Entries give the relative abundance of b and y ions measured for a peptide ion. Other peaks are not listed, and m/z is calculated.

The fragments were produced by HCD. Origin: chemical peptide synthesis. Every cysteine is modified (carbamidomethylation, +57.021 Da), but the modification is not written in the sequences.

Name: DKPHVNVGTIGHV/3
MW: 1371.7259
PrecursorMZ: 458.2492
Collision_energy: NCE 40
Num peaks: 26
118.086 6 y1
239.624 19 b4^2
244.129 11 b2
255.145 100 y2
289.158 8 b5^2
312.167 95 y3
346.180 30 b6^2
395.714 2 b7^2
424.225 3 b8^2
425.251 29 y4
474.749 3 b9^2
478.241 71 b4
516.783 10 y10^2
526.298 13 y5
531.291 3 b10^2
565.309 27 y11^2
577.309 11 b5
583.320 36 y6
682.388 8 y7
691.352 10 b6
790.421 3 b7
796.431 13 y8
847.442 5 b8
895.500 8 y9
948.490 6 b9
1032.558 2 y10

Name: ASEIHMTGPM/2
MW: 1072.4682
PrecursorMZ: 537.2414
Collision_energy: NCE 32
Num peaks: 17
150.058 5 y1
159.076 19 b2
247.111 100 y2
288.119 6 b3
304.133 32 y3
405.180 7 y4
414.189 5 b8^2
462.716 5 b9^2
536.221 5 y5
538.262 27 b5
669.302 31 b6
673.280 18 y6
770.350 17 b7
786.364 14 y7
827.372 90 b8
915.406 18 y8
1002.438 14 y9

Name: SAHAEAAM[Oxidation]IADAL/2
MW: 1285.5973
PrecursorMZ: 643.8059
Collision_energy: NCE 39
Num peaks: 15
132.102 19 y1
159.076 17 b2
203.139 16 y2
296.135 24 b3
318.166 1 y3
319.648 10 b7^2
367.172 21 b4
393.166 26 b8^2
449.708 1 b9^2
496.215 26 b5
567.252 36 b6
638.289 100 b7
785.325 66 b8
898.409 6 b9
1084.473 2 b11

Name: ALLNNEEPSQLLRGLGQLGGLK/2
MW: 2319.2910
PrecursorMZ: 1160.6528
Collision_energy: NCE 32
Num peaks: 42
147.113 12 y1
185.128 25 b2
260.197 8 y2
298.213 11 b3
317.218 13 y3
374.240 41 y4
412.255 7 b4
487.324 21 y5
526.298 8 b5
615.382 3 y6
655.341 9 b6
672.404 24 y7
768.965 35 y15^2
784.384 6 b7
785.488 3 y8
833.486 13 y16^2
842.509 15 y9
853.465 3 b16^2
898.007 7 y17^2
917.495 2 b17^2
955.029 13 y18^2
974.037 1 b18^2
998.611 14 y10
1012.050 22 y19^2
1068.592 31 y20^2
1087.600 2 b21^2
1111.695 13 y11
1125.134 4 y21^2
1209.611 2 b11
1224.779 11 y12
1352.837 4 y13
1439.869 8 y14
1478.796 8 b13
1535.818 3 b14
1536.922 100 y15
1648.902 11 b15
1665.965 22 y16
1705.923 4 b16
1795.007 10 y17
1833.982 5 b17
1909.050 6 y18
1947.066 3 b18

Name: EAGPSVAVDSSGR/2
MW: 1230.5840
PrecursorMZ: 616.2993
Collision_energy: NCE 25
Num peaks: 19
201.087 4 b2
232.140 2 y2
258.108 2 b3
319.172 3 y3
406.204 10 y4
442.193 2 b5
487.749 39 y10^2
516.259 45 y11^2
521.231 31 y5
541.262 8 b6
551.778 4 y12^2
612.299 3 b7
620.300 35 y6
691.337 100 y7
711.367 2 b8
790.405 14 y8
877.437 6 y9
974.490 6 y10
1031.512 8 y11